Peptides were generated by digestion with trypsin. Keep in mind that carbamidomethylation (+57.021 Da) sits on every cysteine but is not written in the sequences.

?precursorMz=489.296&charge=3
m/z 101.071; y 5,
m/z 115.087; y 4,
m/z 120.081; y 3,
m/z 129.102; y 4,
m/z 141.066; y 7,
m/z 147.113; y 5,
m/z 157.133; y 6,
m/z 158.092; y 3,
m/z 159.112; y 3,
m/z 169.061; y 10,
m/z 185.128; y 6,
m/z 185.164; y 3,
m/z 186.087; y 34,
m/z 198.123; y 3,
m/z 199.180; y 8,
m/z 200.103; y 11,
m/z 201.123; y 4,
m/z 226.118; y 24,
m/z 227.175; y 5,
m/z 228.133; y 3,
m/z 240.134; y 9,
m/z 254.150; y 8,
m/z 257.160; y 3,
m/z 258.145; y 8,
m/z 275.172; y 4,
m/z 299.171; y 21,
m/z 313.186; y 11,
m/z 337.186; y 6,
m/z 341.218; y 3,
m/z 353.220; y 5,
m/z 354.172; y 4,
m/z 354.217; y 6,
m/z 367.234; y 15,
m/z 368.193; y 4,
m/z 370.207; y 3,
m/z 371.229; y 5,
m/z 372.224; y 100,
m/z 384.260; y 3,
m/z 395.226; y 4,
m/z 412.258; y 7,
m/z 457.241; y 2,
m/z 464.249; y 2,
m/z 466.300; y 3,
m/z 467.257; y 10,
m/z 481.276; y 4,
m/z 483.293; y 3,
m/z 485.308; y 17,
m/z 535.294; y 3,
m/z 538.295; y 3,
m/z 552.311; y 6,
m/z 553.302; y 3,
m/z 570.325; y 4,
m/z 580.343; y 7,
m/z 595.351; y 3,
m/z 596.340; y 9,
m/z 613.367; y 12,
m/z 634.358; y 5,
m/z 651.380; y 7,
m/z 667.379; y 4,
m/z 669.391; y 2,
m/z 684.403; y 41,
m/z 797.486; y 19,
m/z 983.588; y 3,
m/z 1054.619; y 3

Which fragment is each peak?
101.071 Imm-Q
129.102 y1-H2O
147.113 y1
157.133 int(IA-CO)
158.092 a2
169.061 b2-NH3
185.128 int(IA)
186.087 b2
198.123 int(PQ-CO)
199.180 int(LI-CO)
200.103 int(AQ)
226.118 int(PQ)
227.175 int(LI)
228.133 int(NL)
257.160 y2-H2O
258.145 y2-NH3
275.172 y2
299.171 b3
313.186 int(LAQ)
341.218 int(NLI)
371.229 int(IASV)
372.224 y3
384.260 a4
395.226 b4-NH3
412.258 b4
483.293 b5
485.308 y4
552.311 b6-H2O
553.302 b6-NH3
570.325 b6
596.340 y5-NH3
613.367 y5
651.380 b7-H2O
667.379 y6-NH3
669.391 b7
684.403 y6
797.486 y7
983.588 y9
1054.619 y10

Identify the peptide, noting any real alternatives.
  ANLIASVLAQIPQK (confidence 99%)

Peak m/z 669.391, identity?
Assignment for m/z 669.391: b7, i.e. the first 7 residues (ANLIASV), charge 1+.